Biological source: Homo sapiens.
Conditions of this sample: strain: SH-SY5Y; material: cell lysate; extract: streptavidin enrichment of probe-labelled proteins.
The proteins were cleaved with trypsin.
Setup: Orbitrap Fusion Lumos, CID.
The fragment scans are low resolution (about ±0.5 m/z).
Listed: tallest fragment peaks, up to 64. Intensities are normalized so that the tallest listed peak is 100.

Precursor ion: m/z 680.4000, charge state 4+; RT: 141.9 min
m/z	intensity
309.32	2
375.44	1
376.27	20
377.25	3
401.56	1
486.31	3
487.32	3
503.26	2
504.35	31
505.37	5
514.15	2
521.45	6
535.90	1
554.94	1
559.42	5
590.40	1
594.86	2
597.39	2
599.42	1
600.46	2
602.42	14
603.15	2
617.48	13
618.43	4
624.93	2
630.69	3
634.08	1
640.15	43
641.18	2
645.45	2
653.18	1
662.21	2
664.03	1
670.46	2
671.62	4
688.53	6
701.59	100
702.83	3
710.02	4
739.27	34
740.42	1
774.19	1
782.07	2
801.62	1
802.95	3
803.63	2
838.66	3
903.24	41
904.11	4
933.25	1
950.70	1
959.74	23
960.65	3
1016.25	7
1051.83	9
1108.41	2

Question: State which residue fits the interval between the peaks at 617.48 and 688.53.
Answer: The gap is 71.05, which matches alanine (A), residue mass 71.04.

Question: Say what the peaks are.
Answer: y1 (376.27), y2 (504.35), y3 (617.48), y4 (688.53), b6^2 (559.42), b7^2 (594.86), b9^2 (710.02), b10^2 (802.95), b11^2 (838.66), b12^2 (903.24), b13^2 (959.74), b14^2 (1016.25), b15^2 (1051.83), b16^2 (1108.41), y2-H2O (486.31), y2-NH3 (487.32), y3-NH3 (600.46), y4-H2O (670.46), y1+i (377.25), y2+i (505.37), y3+i (618.43)

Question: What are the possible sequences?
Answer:
#1 [TMT6plex]-GK[TMT6plex]FPQTATEWAEILALQK[TMT6plex]	99%